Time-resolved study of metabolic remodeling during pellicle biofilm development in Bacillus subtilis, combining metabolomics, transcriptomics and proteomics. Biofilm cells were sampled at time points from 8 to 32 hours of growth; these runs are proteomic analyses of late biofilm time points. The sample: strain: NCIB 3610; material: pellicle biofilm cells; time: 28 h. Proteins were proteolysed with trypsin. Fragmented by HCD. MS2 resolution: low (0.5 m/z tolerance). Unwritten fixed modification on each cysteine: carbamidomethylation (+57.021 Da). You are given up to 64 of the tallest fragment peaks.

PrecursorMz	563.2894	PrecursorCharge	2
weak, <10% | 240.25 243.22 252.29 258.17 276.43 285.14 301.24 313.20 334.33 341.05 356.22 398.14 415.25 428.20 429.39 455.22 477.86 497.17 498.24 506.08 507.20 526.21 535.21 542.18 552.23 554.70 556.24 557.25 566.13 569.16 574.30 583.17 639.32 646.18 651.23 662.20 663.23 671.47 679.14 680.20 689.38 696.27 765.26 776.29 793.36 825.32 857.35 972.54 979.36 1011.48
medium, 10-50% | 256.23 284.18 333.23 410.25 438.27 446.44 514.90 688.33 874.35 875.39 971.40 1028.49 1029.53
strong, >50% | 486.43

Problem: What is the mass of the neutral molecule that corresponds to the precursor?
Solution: 1124.564 Da, where the mass equals 2 times (m/z − 1.00728).

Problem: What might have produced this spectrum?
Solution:
- PGPWNQIGEK (99%)

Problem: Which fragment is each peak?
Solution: 252.29 [b3] | 258.17 [y2-H2O] | 333.23 [y3] | 410.25 [a4] | 428.20 [y4-H2O] | 438.27 [b4] | 446.44 [y4] | 486.43 [y8++] | 514.90 [y9++] | 535.21 [b5-NH3] | 552.23 [b5] | 556.24 [y5-H2O] | 557.25 [y5-NH3] | 574.30 [y5] | 662.20 [b6-H2O] | 663.23 [b6-NH3] | 680.20 [b6] | 688.33 [y6] | 689.38 [y6 isotope] | 776.29 [b7-NH3] | 793.36 [b7] | 857.35 [y7-NH3] | 874.35 [y7] | 875.39 [y7 isotope] | 971.40 [y8] | 972.54 [y8 isotope] | 979.36 [b9] | 1011.48 [y9-NH3] | 1028.49 [y9] | 1029.53 [y9 isotope]